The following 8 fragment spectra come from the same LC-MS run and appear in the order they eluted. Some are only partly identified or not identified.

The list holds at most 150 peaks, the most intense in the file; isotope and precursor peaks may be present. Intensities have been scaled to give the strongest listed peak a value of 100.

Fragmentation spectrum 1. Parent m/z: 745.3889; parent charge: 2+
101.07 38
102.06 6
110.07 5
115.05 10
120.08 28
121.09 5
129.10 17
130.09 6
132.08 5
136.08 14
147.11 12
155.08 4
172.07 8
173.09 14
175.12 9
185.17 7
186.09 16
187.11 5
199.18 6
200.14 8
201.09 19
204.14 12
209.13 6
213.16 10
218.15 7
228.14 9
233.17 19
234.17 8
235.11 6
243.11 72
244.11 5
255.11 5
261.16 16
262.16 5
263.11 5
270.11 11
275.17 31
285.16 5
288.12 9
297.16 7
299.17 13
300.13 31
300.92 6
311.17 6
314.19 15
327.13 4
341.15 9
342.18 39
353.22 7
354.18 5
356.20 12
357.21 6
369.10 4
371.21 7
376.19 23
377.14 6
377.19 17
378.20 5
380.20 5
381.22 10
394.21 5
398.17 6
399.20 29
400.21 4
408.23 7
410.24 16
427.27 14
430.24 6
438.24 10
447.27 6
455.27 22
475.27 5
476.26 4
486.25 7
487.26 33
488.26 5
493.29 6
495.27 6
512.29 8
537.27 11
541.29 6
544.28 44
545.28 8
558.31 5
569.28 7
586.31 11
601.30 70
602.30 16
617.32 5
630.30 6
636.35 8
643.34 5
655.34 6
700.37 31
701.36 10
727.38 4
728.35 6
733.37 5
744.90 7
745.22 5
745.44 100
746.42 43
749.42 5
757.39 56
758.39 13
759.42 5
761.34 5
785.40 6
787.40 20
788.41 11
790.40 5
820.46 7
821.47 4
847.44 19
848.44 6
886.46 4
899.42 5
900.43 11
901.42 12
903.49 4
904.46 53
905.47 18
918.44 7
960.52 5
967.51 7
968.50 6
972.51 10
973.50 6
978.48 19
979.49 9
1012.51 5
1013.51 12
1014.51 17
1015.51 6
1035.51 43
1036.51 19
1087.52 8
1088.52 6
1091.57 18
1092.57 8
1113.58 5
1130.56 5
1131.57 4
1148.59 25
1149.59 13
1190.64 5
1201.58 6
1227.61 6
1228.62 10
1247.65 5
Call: GGQVLMFGVGGPD[Carbamidomethyl]AK, 65%; else none of these, 35%
Explained peaks:
imm Q: 101.07
b2: 115.05
imm F: 120.08
imm F isotope: 121.09
y1-H2O: 129.10
y1-NH3: 130.09
y1: 147.11
GP internal: 155.08
VL-CO internal: 185.17
GQ internal: 186.09
y2-H2O: 200.14
VL internal: 213.16
y2: 218.15
QV internal: 228.14
b3: 243.11
b3 isotope: 244.11
PD[Carbamidomethyl] internal: 270.11
GQV internal: 285.16
VGGP internal: 311.17
a4: 314.19
GPD[Carbamidomethyl] internal: 327.13
PD[Carbamidomethyl]A internal: 341.15
b4: 342.18
GPD[Carbamidomethyl]A internal: 398.17
a5: 427.27
b5-NH3: 438.24
b5: 455.27
y4: 487.26
y4 isotope: 488.26
y5: 544.28
y5 isotope: 545.28
a6: 558.31
b6: 586.31
y6: 601.30
y6 isotope: 602.30
y7: 700.37
b7: 733.37
y8: 757.39
y8 isotope: 758.39
b8: 790.40
y9-H2O: 886.46
y9: 904.46
y9 isotope: 905.47
y10: 1035.51
y10 isotope: 1036.51
y11: 1148.59
y11 isotope: 1149.59
y12: 1247.65

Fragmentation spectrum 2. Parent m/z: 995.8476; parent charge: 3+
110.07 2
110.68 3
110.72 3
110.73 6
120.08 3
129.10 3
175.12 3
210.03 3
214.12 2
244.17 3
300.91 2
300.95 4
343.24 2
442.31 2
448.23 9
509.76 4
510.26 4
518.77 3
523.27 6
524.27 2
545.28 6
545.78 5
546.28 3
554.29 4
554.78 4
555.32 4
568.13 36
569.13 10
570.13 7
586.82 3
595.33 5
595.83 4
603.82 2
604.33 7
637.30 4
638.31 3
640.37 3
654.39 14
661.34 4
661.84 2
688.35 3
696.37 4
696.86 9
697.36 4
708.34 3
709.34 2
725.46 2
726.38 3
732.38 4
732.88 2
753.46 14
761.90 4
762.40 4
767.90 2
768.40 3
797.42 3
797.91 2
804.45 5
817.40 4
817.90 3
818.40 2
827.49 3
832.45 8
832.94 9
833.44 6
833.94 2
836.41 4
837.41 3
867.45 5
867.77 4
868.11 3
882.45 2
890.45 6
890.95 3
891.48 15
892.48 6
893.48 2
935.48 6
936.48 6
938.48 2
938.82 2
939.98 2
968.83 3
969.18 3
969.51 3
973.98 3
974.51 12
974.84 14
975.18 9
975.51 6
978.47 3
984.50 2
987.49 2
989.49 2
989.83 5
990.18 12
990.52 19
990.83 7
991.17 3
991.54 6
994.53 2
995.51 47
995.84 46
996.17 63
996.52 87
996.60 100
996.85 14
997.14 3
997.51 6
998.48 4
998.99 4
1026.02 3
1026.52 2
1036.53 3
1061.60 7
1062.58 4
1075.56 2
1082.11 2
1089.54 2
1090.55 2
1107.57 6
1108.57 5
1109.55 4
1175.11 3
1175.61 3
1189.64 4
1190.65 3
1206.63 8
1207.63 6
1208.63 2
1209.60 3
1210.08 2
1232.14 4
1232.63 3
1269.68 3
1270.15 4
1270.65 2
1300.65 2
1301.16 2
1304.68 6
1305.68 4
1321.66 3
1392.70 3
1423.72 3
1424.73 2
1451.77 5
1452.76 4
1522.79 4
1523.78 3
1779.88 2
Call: ATGGVHNAQVTAVN[Deamidated]AAAFDQAVSSLRPM[Oxidation]GK, 95%
Theoretical neutral mass: 2984.4774 Da
Explained intensity: 50%
Cleavages seen: 21 of 29
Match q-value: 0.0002
Explained peaks:
imm H: 110.07
imm F: 120.08
y1-H2O: 129.10
GGV internal: 214.12
y4: 448.23
b11-H2O^2+: 509.76
b11-H2O^2+ isotope: 510.26
b11^2+: 518.77
b6: 523.27
b6 isotope: 524.27
b12-H2O^2+: 545.28
b12-H2O^2+ isotope: 545.78
b12^2+: 554.29
y11-NH3^2+: 586.82
y11^2+: 595.33
y11^2+ isotope: 595.83
b13^2+: 603.82
y5: 604.33
b7: 637.30
b14^2+: 661.34
b14^2+ isotope: 661.84
b15-NH3^2+: 688.35
b15^2+: 696.86
b15^2+ isotope: 697.36
y13^2+: 726.38
b16^2+: 732.38
b16^2+ isotope: 732.88
y14^2+: 761.90
y14^2+ isotope: 762.40
b17^2+: 767.90
b17^2+ isotope: 768.40
y15^2+: 797.42
y7: 804.45
y8-CH4SO: 827.49
y16^2+: 832.94
y16^2+ isotope: 833.44
b9: 836.41
b9 isotope: 837.41
y17^2+: 890.45
y17^2+ isotope: 890.95
y8: 891.48
y8 isotope: 892.48
y8 2nd isotope: 893.48
b10: 935.48
b10 isotope: 936.48
y28^3+: 938.48
y28^3+ isotope: 938.82
y18^2+: 939.98
p-CH4SO^3+: 974.51
p-CH4SO^3+ isotope: 974.84
p-CH4SO^3+ 2nd isotope: 975.18
b21-H2O^2+: 989.49
p-H2O^3+: 989.83
p-NH3^3+: 990.18
p-NH3^3+ isotope: 990.52
p^3+: 995.84
p^3+ isotope: 996.17
b21^2+: 998.48
b21^2+ isotope: 998.99
y20^2+: 1026.02
y20^2+ isotope: 1026.52
b11: 1036.53
y10: 1061.60
y21^2+: 1075.56
b12-H2O: 1089.54
b12-H2O isotope: 1090.55
b12: 1107.57
b12 isotope: 1108.57
y23^2+: 1175.11
y23^2+ isotope: 1175.61
y11: 1189.64
y11 isotope: 1190.65
b13: 1206.63
b13 isotope: 1207.63
b13 2nd isotope: 1208.63
y24^2+: 1232.14
y24^2+ isotope: 1232.63
b26^2+: 1269.68
y25^2+: 1300.65
y25^2+ isotope: 1301.16
y12: 1304.68
y12 isotope: 1305.68
b14: 1321.66
b15: 1392.70
y13: 1451.77
y13 isotope: 1452.76
y14: 1522.79
y14 isotope: 1523.78
y17: 1779.88

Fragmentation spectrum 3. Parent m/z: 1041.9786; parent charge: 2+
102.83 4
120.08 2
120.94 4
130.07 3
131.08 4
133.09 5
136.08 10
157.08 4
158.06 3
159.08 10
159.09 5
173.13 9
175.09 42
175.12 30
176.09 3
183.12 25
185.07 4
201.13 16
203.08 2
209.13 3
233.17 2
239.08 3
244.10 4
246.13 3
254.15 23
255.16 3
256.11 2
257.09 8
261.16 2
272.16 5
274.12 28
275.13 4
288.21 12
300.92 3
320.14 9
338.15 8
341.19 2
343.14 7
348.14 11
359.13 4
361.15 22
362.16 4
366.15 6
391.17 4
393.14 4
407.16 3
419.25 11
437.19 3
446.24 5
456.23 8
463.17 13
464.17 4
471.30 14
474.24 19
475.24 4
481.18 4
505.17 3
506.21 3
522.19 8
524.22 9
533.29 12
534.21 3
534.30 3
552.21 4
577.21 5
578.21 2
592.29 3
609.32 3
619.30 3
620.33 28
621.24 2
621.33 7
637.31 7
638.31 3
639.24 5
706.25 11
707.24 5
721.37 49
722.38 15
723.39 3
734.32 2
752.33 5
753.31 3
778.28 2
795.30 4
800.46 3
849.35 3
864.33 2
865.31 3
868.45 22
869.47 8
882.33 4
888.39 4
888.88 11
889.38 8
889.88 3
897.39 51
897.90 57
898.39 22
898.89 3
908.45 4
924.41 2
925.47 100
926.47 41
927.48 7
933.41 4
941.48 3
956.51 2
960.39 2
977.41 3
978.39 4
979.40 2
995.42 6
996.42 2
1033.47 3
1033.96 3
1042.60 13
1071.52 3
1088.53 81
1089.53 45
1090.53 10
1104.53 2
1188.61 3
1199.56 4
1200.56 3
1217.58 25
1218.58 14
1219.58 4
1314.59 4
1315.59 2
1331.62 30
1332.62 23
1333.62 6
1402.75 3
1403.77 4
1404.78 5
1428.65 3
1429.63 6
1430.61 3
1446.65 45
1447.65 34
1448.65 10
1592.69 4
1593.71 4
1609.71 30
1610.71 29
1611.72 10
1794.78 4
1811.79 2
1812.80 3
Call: ISAW[Oxidation]YDNEYGFTSNMIR, 90%
Theoretical neutral mass: 2081.9153 Da
Explained intensity: 79%
Cleavages seen: 15 of 16
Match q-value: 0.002
Explained peaks:
imm F: 120.08
SA-CO internal: 131.08
imm Y: 136.08
SA internal: 159.08
imm W: 159.09
a2: 173.13
y1: 175.12
b2-H2O: 183.12
b2: 201.13
NE internal: 244.10
AW[Oxidation]-CO internal: 246.13
b3-H2O: 254.15
b3-H2O isotope: 255.16
b3: 272.16
AW[Oxidation] internal: 274.12
AW[Oxidation] internal isotope: 275.13
y2: 288.21
W[Oxidation]Y-CO internal: 338.15
SAW[Oxidation]-H2O internal: 343.14
DNE internal: 359.13
SAW[Oxidation] internal: 361.15
SAW[Oxidation] internal isotope: 362.16
W[Oxidation]Y internal: 366.15
YDN internal: 393.14
NEY internal: 407.16
y3: 419.25
AW[Oxidation]Y internal: 437.19
a4: 446.24
b4-H2O: 456.23
b4: 474.24
b4 isotope: 475.24
W[Oxidation]YD internal: 481.18
YDNE internal: 522.19
SAW[Oxidation]Y internal: 524.22
y4: 533.29
y4 isotope: 534.30
AW[Oxidation]YD internal: 552.21
b5-H2O: 619.30
y5: 620.33
y5 isotope: 621.33
b5: 637.31
b5 isotope: 638.31
y6: 721.37
y6 isotope: 722.38
b6-H2O: 734.32
b6: 752.33
b7-NH3: 849.35
y7: 868.45
y14-H2O^2+: 897.39
y14-H2O^2+ isotope: 897.90
y14-H2O^2+ 2nd isotope: 898.39
y14-H2O^2+ 3rd isotope: 898.89
y8: 925.47
y8 isotope: 926.47
y8 2nd isotope: 927.48
b8-H2O: 977.41
b8-NH3: 978.39
b8-NH3 isotope: 979.40
b8: 995.42
p-NH3^2+: 1033.47
p-NH3^2+ isotope: 1033.96
y9: 1088.53
y9 isotope: 1089.53
y9 2nd isotope: 1090.53
y10-H2O: 1199.56
y10-H2O isotope: 1200.56
y10: 1217.58
y10 isotope: 1218.58
y10 2nd isotope: 1219.58
y11-NH3: 1314.59
y11-NH3 isotope: 1315.59
y11: 1331.62
y11 isotope: 1332.62
y11 2nd isotope: 1333.62
y12-H2O: 1428.65
y12-NH3: 1429.63
y12: 1446.65
y12 isotope: 1447.65
y12 2nd isotope: 1448.65
y13-NH3: 1592.69
y13-NH3 isotope: 1593.71
y13: 1609.71
y13 isotope: 1610.71
y13 2nd isotope: 1611.72
y14: 1811.79
y14 isotope: 1812.80

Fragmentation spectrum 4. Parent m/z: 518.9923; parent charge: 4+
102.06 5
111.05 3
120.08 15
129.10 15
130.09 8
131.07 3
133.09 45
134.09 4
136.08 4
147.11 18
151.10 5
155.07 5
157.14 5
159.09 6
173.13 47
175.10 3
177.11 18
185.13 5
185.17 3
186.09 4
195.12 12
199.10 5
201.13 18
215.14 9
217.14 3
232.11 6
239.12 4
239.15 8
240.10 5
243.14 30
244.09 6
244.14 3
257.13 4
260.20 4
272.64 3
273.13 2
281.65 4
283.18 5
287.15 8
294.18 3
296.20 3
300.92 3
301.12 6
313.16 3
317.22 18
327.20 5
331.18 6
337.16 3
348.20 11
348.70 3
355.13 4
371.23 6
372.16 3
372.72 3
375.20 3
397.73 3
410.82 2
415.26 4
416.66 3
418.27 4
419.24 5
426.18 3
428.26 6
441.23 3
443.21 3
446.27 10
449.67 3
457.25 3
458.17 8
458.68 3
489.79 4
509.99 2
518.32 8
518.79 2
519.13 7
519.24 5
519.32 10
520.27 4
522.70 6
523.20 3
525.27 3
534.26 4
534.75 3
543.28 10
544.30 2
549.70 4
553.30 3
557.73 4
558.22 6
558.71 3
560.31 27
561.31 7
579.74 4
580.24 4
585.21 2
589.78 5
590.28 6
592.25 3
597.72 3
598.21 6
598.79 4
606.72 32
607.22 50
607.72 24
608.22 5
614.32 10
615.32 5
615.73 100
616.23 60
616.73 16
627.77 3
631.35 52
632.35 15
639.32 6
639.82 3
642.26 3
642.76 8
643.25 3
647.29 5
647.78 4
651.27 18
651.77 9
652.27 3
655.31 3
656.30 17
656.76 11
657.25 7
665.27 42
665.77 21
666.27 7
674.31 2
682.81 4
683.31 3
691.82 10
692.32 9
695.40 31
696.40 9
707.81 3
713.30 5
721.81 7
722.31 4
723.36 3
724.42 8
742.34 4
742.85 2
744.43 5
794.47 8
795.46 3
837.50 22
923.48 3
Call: not identified

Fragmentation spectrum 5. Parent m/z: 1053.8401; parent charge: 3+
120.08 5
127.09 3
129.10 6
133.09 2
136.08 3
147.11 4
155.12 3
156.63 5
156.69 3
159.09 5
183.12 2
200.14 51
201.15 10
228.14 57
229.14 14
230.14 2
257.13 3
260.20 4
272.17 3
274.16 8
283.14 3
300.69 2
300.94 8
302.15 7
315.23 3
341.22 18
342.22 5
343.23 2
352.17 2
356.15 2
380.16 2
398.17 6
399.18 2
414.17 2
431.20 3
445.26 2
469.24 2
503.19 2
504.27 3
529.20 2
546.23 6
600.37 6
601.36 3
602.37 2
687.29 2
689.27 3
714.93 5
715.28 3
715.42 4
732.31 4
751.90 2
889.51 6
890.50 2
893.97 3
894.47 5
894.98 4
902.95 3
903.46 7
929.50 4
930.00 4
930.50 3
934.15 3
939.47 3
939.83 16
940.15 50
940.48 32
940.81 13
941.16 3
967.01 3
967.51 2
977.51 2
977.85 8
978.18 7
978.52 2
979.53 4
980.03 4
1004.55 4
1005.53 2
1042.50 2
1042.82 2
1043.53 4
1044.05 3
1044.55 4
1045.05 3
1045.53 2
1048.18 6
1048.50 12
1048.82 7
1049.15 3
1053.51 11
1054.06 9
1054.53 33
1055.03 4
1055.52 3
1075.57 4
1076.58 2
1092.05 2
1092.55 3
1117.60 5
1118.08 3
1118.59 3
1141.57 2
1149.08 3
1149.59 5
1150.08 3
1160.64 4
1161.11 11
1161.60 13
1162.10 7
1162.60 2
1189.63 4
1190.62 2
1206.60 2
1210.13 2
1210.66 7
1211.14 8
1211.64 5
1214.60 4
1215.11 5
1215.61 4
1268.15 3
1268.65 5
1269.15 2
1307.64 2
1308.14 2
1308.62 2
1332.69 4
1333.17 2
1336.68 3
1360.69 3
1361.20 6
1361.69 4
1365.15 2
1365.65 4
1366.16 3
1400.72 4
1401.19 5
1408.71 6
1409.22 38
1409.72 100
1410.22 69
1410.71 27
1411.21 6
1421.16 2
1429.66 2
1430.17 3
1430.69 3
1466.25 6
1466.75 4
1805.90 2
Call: [Delta:H(2)C(2)]-QFEDWMNSYKPEELFNADGSLKDELK, 85%; else none of these, 15%
Theoretical neutral mass: 3158.4543 Da
Explained intensity: 16%
Cleavages seen: 16 of 25
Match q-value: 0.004
Explained peaks:
imm F: 120.08
a1: 127.09
y1-H2O: 129.10
imm Y: 136.08
y1: 147.11
imm W: 159.09
y2: 260.20
a2: 274.16
b2: 302.15
b3-NH3: 414.17
b3: 431.20
y8^2+: 445.26
y4: 504.27
b4-NH3: 529.20
b4: 546.23
b5-NH3: 715.28
b5: 732.31
y8: 889.51
y8 isotope: 890.50
y16-H2O^2+: 893.97
y16-H2O^2+ isotope: 894.47
y16-H2O^2+ 2nd isotope: 894.98
y16^2+: 902.95
y17^2+: 967.01
y17^2+ isotope: 967.51
y9: 1004.55
p-NH3^3+: 1048.18
y10: 1075.57
y19^2+: 1092.05
y19^2+ isotope: 1092.55
y20^2+: 1149.08
y20^2+ isotope: 1149.59
y20^2+ 2nd isotope: 1150.08
y11: 1189.63
y21^2+: 1214.60
y21^2+ isotope: 1215.11
y21^2+ 2nd isotope: 1215.61
y22^2+: 1307.64
y22^2+ isotope: 1308.14
y12: 1336.68
y23^2+: 1365.15
y23^2+ isotope: 1365.65
y23^2+ 2nd isotope: 1366.16
y24-NH3^2+: 1421.16
y24^2+: 1429.66
y24^2+ isotope: 1430.17

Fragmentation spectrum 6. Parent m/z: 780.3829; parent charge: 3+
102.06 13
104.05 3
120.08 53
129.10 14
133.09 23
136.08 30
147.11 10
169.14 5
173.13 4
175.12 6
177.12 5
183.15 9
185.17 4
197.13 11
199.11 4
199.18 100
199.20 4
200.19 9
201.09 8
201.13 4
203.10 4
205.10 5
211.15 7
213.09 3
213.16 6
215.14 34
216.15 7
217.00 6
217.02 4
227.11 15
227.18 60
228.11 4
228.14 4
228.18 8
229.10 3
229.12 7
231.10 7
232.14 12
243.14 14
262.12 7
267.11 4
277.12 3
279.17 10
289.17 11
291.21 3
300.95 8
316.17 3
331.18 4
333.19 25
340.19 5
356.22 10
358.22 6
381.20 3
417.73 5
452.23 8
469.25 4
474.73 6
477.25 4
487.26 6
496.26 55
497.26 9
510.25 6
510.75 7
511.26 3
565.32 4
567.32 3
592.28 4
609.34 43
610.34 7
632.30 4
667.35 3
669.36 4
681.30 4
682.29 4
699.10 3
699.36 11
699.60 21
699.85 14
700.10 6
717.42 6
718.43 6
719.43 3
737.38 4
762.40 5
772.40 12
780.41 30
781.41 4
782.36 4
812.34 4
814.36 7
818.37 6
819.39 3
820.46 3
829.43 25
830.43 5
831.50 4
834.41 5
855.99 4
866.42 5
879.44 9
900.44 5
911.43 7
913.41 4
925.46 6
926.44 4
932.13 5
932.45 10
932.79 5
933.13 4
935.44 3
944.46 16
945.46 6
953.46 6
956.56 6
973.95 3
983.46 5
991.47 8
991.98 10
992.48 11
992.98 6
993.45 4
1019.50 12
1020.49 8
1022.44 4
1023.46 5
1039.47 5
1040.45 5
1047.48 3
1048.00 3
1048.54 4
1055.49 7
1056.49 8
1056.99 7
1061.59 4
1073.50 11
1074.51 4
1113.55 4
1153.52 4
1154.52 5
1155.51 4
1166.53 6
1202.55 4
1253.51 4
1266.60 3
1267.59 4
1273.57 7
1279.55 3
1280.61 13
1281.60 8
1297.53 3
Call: IIEPLFESIAEEDGYLYTGR, carrying an aluminium ion in place of three protons (+23.958 Da) at an undetermined site, 90%
Explained peaks:
imm E: 102.06
imm F: 120.08
imm Y: 136.08
SI-CO internal: 173.13
y1: 175.12
PL-CO internal: 183.15
EP-CO internal: 199.11
a2: 199.18
a2 isotope: 200.19
AE internal: 201.09
SI internal: 201.13
PL internal: 211.15
IE-CO internal: 215.14
IE-CO internal isotope: 216.15
EP internal: 227.11
b2: 227.18
EP internal isotope: 228.11
b2 isotope: 228.18
y2: 232.14
IE internal: 243.14
y3-NH3: 316.17
y3: 333.19
IEP internal: 340.19
b3: 356.22
PLF internal: 358.22
EPLF internal: 487.26
y4: 496.26
y4 isotope: 497.26
y5: 609.34
y5 isotope: 610.34
y6: 772.40
y7: 829.43
y7 isotope: 830.43
b7: 866.42
y8-H2O: 926.44
b8-H2O: 935.44
y8: 944.46
y8 isotope: 945.46
b8: 953.46
y17-H2O^2+: 983.46
b9-H2O: 1048.54
y9-H2O: 1055.49
y9-H2O isotope: 1056.49
y9: 1073.50
y9 isotope: 1074.51
y10: 1202.55
y11: 1273.57

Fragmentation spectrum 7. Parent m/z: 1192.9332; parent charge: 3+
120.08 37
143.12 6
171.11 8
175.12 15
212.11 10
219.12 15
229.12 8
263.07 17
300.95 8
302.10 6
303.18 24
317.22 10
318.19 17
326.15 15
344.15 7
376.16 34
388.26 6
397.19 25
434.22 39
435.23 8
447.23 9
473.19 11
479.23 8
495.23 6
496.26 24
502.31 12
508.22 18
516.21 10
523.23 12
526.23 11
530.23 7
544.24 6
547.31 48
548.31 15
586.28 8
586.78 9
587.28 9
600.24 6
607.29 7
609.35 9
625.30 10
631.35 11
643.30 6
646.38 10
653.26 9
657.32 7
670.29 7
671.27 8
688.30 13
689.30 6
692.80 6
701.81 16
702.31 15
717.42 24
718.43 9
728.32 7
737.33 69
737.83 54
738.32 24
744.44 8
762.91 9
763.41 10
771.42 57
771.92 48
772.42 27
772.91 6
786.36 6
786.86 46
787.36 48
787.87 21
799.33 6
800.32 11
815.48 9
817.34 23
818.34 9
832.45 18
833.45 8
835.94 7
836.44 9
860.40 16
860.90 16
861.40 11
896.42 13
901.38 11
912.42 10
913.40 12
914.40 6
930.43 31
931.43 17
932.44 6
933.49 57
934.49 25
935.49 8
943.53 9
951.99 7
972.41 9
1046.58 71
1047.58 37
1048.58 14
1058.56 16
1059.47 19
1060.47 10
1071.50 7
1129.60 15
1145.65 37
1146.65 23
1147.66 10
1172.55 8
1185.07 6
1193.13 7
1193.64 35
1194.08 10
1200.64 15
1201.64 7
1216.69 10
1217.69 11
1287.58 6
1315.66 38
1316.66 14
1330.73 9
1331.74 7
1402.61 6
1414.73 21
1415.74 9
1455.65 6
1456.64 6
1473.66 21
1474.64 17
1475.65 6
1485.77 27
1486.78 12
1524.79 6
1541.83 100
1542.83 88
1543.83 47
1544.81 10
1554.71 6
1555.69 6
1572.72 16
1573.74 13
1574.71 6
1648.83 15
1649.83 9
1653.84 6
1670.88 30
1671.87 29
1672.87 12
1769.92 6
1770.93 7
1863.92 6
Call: QDGSQTAEIELDDAVFAVEP[Oxidation]NNAVITDAVLMQR selected as M+1, 99%
Theoretical neutral mass: 3574.7097 Da
Explained intensity: 36%
Cleavages seen: 22 of 32
Explained peaks:
imm F: 120.08
y1: 175.12
DDA internal: 302.10
y2: 303.18
AVF internal: 318.19
LDD internal: 344.15
y3: 434.22
y3 isotope: 435.23
FAVE internal: 447.23
ELDD internal: 473.19
b5: 516.21
y4: 547.31
y4 isotope: 548.31
b6-NH3: 600.24
y5: 646.38
b7-H2O: 670.29
b7-NH3: 671.27
b7: 688.30
b7 isotope: 689.30
y6: 717.42
b8-H2O: 799.33
b8-NH3: 800.32
b8: 817.34
b8 isotope: 818.34
y7: 832.45
y7 isotope: 833.45
b9-H2O: 912.42
b9-NH3: 913.40
b9-NH3 isotope: 914.40
b9: 930.43
b9 isotope: 931.43
b9 2nd isotope: 932.44
y8: 933.49
y8 isotope: 934.49
y8 2nd isotope: 935.49
y9: 1046.58
y9 isotope: 1047.58
y9 2nd isotope: 1048.58
b10: 1059.47
b10 isotope: 1060.47
y10: 1145.65
y10 isotope: 1146.65
y10 2nd isotope: 1147.66
b11: 1172.55
y11: 1216.69
y11 isotope: 1217.69
b12: 1287.58
y12: 1330.73
y12 isotope: 1331.74
b13: 1402.61
b14-H2O: 1455.65
b14-NH3: 1456.64
b14: 1473.66
b15-H2O: 1554.71
b15-NH3: 1555.69
b15: 1572.72

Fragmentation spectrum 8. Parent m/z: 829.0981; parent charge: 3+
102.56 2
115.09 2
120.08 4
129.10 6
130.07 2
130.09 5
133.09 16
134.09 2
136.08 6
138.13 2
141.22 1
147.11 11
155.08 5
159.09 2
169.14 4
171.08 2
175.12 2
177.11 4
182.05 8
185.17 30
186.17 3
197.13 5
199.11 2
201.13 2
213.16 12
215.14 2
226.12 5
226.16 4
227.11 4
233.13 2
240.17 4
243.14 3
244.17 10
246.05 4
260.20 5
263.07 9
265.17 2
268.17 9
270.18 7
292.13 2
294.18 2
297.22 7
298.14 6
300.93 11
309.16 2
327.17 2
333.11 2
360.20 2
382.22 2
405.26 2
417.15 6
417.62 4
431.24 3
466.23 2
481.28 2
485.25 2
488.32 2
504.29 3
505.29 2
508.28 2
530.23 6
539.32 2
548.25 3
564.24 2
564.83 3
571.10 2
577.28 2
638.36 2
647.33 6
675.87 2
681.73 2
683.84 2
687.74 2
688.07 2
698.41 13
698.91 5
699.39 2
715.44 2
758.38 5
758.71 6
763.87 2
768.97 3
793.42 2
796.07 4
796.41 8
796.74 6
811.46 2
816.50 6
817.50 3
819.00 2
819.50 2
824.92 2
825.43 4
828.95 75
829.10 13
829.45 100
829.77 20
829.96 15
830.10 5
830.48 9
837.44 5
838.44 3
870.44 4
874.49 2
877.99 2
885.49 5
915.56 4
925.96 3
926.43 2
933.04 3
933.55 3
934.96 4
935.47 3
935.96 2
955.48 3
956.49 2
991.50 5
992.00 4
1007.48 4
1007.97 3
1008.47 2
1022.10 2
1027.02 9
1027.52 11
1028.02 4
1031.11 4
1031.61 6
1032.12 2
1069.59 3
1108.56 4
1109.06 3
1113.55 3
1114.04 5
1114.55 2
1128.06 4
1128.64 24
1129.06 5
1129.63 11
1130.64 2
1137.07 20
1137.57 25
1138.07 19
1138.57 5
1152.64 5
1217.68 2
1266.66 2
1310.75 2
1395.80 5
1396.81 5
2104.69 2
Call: VIGYAIENVPGLLGVDGGFMANIK with a calcium ion in place of two protons (+37.947 Da); the site is not settled, 40%; else none of these, 60%
Explained peaks:
imm F: 120.08
y1-H2O: 129.10
y1-NH3: 130.09
imm Y: 136.08
y1: 147.11
a2: 185.17
a2 isotope: 186.17
b2: 213.16
y2: 260.20
PGL internal: 268.17
b3: 270.18
GYA internal: 292.13
b5: 504.29
b5 isotope: 505.29
y22^3+: 758.38
y22^3+ isotope: 758.71
y15^2+: 763.87
p^3+: 829.10
y8: 837.44
y8 isotope: 838.44
y17^2+: 870.44
y18-H2O^2+: 925.96
y18-NH3^2+: 926.43
y18^2+: 934.96
y18^2+ isotope: 935.47
y19^2+: 991.50
y19^2+ isotope: 992.00
y20^2+: 1027.02
y20^2+ isotope: 1027.52
y20^2+ 2nd isotope: 1028.02
y21^2+: 1108.56
y21^2+ isotope: 1109.06
y22-H2O^2+: 1128.06
y22^2+: 1137.07
y22^2+ isotope: 1137.57
y22^2+ 2nd isotope: 1138.07
y22^2+ 3rd isotope: 1138.57

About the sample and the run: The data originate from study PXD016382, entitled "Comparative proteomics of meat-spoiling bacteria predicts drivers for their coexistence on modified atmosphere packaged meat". Experimental condition: material: bacterial cells; medium: meat simulation medium; time: exponential growth phase. The protease used was trypsin. Spectra from Q Exactive HF-X, fragmentation method HCD.